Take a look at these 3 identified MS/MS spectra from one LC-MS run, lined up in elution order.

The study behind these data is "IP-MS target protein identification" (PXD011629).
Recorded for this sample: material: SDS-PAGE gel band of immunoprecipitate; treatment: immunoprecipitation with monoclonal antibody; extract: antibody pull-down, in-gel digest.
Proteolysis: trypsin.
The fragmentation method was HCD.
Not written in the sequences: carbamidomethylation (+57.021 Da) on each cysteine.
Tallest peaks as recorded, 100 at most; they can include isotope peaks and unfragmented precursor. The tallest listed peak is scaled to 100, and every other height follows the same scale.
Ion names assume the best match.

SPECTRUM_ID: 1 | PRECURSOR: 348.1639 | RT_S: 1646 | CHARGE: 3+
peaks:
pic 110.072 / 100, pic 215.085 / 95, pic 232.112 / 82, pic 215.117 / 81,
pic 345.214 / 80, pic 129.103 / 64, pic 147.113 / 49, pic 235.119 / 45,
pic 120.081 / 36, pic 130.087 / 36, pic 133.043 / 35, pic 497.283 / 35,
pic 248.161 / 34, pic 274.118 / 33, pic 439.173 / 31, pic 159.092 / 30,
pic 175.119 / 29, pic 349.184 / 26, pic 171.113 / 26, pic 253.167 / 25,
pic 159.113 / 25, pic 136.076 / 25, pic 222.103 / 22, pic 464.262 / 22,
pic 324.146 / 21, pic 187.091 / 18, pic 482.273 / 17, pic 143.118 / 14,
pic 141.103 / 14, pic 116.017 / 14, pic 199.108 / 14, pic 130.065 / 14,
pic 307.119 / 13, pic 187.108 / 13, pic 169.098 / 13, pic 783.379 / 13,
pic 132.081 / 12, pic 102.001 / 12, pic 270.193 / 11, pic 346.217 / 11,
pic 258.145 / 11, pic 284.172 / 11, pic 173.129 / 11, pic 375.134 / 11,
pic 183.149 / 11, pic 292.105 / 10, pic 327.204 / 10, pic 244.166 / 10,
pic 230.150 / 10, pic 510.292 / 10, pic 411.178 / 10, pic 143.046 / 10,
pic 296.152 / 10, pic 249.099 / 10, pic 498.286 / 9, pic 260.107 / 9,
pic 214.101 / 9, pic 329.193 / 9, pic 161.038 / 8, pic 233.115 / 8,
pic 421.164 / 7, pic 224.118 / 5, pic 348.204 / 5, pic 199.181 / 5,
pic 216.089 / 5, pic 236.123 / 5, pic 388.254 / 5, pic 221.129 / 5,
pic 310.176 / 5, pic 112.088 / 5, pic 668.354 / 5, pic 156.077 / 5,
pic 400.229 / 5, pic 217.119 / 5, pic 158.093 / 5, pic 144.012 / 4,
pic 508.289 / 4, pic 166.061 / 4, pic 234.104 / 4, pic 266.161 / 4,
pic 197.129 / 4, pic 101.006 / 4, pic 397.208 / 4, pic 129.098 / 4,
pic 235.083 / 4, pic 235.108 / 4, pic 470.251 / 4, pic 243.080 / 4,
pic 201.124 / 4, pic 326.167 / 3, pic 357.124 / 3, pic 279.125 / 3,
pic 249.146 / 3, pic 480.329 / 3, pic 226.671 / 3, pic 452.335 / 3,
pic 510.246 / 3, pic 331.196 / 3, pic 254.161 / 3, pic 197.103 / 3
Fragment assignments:
147.113	y1 +K
248.161	y2 +T
345.214	y3 +P
482.273	y4 +H
668.354	y5 +W
783.379	y6 +D
260.107	b2 +CV
375.134	b3 +D
129.103	y1-H2O
130.087	y1-NH3
230.150	y2-H2O
327.204	y3-H2O
464.262	y4-H2O
326.167	y5-NH3^2+
357.124	b3-H2O
133.043	a1
232.112	a2
439.173	internal-DWH
110.072	H immonium
159.092	W immonium
233.115	a2 iso1
346.217	y3 iso1
Plausible peptides:
#1 CVDWHPTK - firm, 99%

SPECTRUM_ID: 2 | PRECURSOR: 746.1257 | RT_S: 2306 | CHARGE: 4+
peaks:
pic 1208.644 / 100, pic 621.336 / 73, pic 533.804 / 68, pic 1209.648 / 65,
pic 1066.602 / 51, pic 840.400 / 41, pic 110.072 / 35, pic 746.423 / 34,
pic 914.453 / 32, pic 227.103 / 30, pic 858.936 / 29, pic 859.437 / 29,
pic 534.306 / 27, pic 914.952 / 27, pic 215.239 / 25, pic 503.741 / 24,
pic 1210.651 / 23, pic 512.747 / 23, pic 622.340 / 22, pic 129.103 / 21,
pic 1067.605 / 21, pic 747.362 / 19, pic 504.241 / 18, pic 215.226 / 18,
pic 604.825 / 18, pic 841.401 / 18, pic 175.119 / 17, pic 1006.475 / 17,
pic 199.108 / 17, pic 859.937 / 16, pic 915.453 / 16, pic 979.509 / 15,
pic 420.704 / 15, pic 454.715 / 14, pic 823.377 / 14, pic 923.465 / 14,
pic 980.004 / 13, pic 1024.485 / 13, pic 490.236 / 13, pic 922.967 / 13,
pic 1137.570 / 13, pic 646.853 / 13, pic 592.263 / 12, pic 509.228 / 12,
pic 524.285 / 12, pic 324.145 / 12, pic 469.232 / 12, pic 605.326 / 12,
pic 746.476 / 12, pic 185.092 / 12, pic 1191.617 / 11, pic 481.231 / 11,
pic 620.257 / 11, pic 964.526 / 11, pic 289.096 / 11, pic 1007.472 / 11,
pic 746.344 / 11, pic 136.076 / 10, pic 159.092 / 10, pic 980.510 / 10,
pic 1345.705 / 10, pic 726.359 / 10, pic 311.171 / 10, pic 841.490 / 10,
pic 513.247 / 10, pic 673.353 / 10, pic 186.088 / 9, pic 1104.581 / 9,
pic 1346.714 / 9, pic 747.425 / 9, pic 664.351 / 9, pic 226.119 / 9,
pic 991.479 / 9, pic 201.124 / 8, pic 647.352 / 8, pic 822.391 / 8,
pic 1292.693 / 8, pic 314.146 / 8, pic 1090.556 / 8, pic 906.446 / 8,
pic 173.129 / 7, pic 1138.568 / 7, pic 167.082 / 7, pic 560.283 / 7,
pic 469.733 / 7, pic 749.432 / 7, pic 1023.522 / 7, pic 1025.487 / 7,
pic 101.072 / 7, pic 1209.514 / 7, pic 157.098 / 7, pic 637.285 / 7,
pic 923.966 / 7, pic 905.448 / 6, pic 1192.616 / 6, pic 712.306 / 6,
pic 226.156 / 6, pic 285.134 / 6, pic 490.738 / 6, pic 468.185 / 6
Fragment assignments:
175.119	y1 +R
524.285	y4 +TTF
621.336	y5 +P
311.171	y5^2+
749.432	y6 +K
964.526	y8 +TN
1208.644	y10 +PF
604.825	y10^2+
1345.705	y11 +H
673.353	y11^2+
858.936	y14^2+ +GQW
922.967	y15^2+ +Q
979.509	y16^2+ +I
226.156	b2 +KP
726.359	b6
840.400	b7 +N
420.704	b7^2+
469.232	b8^2+ +P
1024.485	b9 +S
512.747	b9^2+
1137.570	b10 +I
1191.617	y10-NH3
664.351	y11-H2O^2+
914.453	y15-NH3^2+
822.391	b7-H2O
823.377	b7-NH3
1006.475	b9-H2O
503.741	b9-H2O^2+
560.283	b10-H2O^2+
157.098	internal-PS-CO
167.082	internal-PS-H2O
173.129	internal-SI-CO
185.092	internal-PS
186.088	internal-QG
199.108	internal-PT
201.124	internal-SI
285.134	internal-FH
314.146	internal-QGQ
324.145	internal-WH
468.185	internal-HTDN
509.228	internal-GQWH
712.306	internal-PFHTDN
101.072	Q immonium
110.072	H immonium
159.092	W immonium
469.733	b8^2+ iso1
504.241	b9-H2O^2+ iso1
513.247	b9^2+ iso1
605.326	y10^2+ iso1
622.340	y5 iso1
841.401	b7 iso1
859.437	y14^2+ iso1
859.937	y14^2+ iso2
914.952	y15-NH3^2+ iso1
915.453	y15-NH3^2+ iso2
923.465	y15^2+ iso1
923.966	y15^2+ iso2
980.004	y16^2+ iso1
980.510	y16^2+ iso2
1007.472	b9-H2O iso1
1025.487	b9 iso1
1138.568	b10 iso1
1192.616	y10-NH3 iso1
1209.648	y10 iso1
1210.651	y10 iso2
1346.714	y11 iso1
Plausible peptides:
#1 KPFHTDNPSIQGQWHPFTNKPTTFR - firm, 99%

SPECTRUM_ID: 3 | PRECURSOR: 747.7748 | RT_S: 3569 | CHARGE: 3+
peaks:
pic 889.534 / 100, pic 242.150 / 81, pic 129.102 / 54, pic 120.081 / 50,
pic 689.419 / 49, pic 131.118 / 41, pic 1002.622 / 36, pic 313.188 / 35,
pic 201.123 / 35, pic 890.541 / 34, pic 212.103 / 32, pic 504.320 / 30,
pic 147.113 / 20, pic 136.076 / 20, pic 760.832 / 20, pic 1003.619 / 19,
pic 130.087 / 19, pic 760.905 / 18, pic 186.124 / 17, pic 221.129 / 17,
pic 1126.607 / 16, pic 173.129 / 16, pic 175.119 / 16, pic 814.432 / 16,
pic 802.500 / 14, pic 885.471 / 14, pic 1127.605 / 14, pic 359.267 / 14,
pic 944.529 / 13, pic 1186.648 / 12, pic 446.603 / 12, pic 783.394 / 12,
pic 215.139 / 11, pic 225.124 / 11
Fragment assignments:
147.113	y1 +K
359.267	y3 +LV
689.419	y6 +TTQ
802.500	y7 +L
889.534	y8 +S
1002.622	y9 +L
242.150	b2 +LQ
313.188	b3 +A
1126.607	b11
129.102	y1-H2O
130.087	y1-NH3
225.124	b2-NH3
173.129	internal-LS-CO
186.124	internal-GK
201.123	internal-LS
215.139	internal-LT
890.541	y8 iso1
1003.619	y9 iso1
1127.605	b11 iso1
Plausible peptides:
#1 LQALGKIESEGLLSLTTQLVK - good, 90%